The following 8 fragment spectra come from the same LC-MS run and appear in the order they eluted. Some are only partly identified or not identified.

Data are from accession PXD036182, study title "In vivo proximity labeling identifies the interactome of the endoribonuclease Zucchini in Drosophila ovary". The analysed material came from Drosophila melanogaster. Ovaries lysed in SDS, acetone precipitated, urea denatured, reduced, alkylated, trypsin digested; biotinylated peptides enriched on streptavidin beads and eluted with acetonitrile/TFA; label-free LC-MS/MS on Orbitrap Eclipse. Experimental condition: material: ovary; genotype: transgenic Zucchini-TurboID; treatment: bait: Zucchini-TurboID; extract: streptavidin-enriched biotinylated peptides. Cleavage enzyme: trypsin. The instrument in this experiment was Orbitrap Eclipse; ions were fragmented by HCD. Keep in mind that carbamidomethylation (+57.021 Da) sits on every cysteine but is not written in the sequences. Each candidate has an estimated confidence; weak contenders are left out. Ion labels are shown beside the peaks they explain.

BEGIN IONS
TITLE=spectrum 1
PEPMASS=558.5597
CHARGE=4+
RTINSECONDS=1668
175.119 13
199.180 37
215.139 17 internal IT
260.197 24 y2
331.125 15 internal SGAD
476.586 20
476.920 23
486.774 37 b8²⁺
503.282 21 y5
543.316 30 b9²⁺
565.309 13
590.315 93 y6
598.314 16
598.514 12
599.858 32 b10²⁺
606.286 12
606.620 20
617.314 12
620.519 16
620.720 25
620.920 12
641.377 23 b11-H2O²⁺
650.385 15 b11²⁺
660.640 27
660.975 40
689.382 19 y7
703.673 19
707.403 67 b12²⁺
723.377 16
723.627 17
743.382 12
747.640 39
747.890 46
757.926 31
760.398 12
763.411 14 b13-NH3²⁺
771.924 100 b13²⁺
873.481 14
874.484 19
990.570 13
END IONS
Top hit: KIRARMTDIITNEVSGADLK, highly likely, 90%
Elemental formula: C94H167N29O31S
Explained intensity: 49%
Order not fixed by the main ion series: K1-D8, G16-D18, L19-K20

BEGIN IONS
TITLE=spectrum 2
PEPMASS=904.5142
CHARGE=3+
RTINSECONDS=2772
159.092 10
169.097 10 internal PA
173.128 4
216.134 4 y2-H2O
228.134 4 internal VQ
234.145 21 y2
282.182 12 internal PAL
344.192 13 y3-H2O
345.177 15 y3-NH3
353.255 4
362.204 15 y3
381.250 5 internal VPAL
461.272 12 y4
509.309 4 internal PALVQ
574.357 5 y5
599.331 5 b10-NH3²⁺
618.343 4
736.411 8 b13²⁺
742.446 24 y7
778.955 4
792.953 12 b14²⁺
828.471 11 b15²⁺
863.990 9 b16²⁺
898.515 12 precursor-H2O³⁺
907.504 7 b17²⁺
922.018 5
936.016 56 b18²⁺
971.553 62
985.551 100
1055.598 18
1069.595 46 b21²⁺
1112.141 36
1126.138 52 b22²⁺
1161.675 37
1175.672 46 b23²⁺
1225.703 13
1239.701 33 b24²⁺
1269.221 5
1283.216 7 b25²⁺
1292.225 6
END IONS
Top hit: VNVNQRRYALVSAIAASGVPALVQSK, highly likely, 90%
Elemental formula: C119H203N37O35
Explained intensity: 59%
Order not fixed by the main ion series: V1-A13, P20-A21

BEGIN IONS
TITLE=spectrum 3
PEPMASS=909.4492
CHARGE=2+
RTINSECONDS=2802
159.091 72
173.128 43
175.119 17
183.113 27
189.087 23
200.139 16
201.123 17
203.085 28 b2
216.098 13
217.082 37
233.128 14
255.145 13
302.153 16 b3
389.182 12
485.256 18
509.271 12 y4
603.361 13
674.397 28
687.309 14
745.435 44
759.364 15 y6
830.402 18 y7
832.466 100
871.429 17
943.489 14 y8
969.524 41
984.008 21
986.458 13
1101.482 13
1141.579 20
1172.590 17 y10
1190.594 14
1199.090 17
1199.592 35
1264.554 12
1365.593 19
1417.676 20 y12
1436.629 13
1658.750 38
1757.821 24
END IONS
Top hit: AMVVNMTQLASYSQFK, highly likely, 90%
Elemental formula: C80H128N20O24S2
Explained intensity: 15%
Order not fixed by the main ion series: A1-M2, N5-M6, T7-Q8, S11-Y12, S13-K16

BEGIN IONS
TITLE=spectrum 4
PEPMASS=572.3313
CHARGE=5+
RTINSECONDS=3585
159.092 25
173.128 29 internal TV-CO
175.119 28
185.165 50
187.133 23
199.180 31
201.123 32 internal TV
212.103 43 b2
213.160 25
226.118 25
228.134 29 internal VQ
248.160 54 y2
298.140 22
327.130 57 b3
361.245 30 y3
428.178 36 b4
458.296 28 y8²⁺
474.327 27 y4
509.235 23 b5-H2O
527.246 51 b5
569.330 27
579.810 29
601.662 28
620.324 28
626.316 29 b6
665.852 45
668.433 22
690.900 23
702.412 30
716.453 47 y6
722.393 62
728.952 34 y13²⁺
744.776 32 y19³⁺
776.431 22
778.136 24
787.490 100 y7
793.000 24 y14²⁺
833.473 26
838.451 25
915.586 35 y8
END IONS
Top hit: PNDTVVKVQEYKDSLILKAELLITK, almost certain, 99%
Elemental formula: C130H221N31O40
Explained intensity: 54%
Order not fixed by the main ion series: P1-N2, K7-Y11, D13-L17, E20-L21, T24-K25

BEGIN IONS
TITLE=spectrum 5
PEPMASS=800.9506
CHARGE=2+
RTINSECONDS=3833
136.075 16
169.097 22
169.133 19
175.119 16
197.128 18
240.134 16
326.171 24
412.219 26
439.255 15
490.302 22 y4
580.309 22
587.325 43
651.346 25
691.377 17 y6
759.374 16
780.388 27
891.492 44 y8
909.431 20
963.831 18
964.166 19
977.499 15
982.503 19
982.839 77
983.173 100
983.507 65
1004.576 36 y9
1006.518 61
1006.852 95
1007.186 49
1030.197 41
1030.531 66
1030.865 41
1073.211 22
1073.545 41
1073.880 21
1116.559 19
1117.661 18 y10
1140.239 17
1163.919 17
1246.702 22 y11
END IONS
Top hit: ASPVELLSLSNPVFK, highly likely, 90%
Elemental formula: C74H121N17O22
Explained intensity: 12%
Order not fixed by the main ion series: A1-V4, S8-L9, S10-N11, P12-K15

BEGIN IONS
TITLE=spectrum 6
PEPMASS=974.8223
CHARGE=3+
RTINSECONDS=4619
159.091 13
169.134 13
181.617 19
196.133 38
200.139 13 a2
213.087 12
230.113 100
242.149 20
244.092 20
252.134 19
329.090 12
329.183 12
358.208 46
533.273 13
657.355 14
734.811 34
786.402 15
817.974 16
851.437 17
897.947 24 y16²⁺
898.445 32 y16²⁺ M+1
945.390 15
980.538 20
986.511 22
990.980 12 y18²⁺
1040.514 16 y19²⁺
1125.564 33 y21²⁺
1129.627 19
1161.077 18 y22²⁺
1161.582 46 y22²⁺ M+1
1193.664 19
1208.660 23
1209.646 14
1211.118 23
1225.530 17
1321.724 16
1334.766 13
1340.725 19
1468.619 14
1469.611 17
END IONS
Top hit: NIGM(+15.99)AVAGLVADGNFVADIARQEAANYR, about even, 60%

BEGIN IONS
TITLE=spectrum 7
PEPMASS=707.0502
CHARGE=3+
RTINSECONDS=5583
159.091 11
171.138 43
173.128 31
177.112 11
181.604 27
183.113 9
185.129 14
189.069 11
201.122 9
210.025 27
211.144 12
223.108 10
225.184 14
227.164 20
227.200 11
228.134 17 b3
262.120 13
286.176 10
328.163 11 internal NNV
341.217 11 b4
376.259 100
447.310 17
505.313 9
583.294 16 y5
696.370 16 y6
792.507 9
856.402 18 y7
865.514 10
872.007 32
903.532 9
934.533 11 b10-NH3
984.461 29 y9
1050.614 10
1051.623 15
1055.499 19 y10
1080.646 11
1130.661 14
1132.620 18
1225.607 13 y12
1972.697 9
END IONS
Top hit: GGLLLNNVLGIAGACLMGFTK, highly likely, 90%
Elemental formula: C94H159N25O26S2
Explained intensity: 23%
Order not fixed by the main ion series: G1-L3, L5-L9, G10-I11, G13-A14, M17-K21

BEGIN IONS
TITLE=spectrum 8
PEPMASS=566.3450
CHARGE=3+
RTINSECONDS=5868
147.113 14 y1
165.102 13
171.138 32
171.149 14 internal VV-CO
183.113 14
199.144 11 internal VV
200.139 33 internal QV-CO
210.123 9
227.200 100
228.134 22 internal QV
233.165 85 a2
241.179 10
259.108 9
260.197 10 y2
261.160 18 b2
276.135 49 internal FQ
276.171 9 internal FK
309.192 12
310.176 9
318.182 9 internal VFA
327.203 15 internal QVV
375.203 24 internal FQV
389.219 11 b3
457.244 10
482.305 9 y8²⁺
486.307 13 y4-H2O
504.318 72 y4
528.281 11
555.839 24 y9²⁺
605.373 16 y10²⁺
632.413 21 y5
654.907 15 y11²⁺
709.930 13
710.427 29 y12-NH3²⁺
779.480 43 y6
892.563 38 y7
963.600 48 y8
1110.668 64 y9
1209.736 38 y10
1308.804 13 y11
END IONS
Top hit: IFQVVFALFKPFLK, almost certain, 99%
Elemental formula: C89H133N17O16
Explained intensity: 76%
Order not fixed by the main ion series: I1-F2, P11-F12